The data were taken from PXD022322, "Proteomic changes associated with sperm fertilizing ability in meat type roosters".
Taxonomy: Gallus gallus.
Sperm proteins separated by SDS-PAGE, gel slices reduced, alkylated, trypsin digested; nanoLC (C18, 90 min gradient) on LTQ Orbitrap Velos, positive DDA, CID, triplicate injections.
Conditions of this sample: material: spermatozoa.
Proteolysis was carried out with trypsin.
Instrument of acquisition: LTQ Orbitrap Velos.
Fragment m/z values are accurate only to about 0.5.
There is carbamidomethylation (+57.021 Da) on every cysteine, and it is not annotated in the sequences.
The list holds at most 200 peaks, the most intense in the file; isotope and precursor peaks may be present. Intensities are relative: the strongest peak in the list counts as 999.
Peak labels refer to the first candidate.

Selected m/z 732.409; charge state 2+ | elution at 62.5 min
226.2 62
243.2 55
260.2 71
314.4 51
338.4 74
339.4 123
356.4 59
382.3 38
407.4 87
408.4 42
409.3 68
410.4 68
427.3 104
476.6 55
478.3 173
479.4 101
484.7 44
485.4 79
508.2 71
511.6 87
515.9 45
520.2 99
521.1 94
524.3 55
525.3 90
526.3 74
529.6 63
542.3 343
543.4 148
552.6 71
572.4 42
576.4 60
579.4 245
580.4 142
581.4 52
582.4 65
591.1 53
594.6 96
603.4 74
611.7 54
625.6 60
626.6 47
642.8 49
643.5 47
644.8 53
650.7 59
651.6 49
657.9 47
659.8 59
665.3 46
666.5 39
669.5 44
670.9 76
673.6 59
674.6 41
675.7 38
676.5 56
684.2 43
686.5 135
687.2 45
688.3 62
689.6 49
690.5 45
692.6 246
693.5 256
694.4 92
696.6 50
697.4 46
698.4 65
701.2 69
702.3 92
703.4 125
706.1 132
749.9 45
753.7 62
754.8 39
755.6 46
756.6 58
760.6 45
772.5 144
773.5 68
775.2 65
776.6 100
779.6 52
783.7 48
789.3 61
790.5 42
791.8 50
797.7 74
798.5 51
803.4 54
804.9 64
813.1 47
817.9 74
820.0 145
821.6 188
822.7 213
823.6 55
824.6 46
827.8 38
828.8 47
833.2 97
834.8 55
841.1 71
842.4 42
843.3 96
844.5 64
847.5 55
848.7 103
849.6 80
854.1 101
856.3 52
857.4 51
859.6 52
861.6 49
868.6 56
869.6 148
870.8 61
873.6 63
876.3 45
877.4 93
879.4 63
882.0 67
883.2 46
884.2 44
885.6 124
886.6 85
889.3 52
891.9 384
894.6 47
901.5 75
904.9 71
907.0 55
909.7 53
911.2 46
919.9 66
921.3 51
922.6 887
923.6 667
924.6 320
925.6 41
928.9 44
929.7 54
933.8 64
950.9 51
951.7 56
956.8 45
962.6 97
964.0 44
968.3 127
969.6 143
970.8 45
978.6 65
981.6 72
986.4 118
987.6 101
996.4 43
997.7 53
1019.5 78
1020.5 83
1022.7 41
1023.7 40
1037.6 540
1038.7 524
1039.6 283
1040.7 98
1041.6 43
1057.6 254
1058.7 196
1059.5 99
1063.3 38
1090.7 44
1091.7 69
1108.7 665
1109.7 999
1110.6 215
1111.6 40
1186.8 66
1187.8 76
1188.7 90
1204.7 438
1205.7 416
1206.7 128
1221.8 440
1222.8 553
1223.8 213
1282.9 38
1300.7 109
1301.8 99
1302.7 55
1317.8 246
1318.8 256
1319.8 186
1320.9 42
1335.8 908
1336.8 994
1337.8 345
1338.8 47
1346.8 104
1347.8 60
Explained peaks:
- y2, 260.2
- y3, 407.4
- y4, 478.3
- y5, 579.4
- y6, 692.6
- y7, 821.6
- y8, 922.6
- y9, 1037.6
- y10, 1108.7
- y11, 1221.8
- y12, 1335.8
- b4, 427.3
- b5, 542.3
- b7, 772.5
- b8, 885.6
- b10, 1057.6
- b11, 1204.7
- b12, 1317.8
- y10-H2O, 1090.7
- y12-NH3, 1318.8
- b2-NH3, 226.2
- b4-H2O, 409.3
- b5-H2O, 524.3
- b9-NH3, 969.6
- b12-NH3, 1300.7
- b5 13C, 543.4
- b7 13C, 773.5
- b8 13C, 886.6
- y8 13C, 923.6
- b9-NH3 13C, 970.8
- b10 13C, 1058.7
- b11 13C, 1205.7
- b12-NH3 13C, 1301.8
- y12-NH3 13C, 1319.8
Matches:
* KNLADTELTAFLK [99%]
Modifications: none
Share of listed intensity explained: 36%
Bonds covered: 12 of 12
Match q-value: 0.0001
Protein: 1-phosphatidylinositol 4,5-bisphosphate phosphodiesterase zeta-1 (PLCZ1, Q2VRL0)
Protein positions: 87-99
Measured neutral mass: 1462.803 Da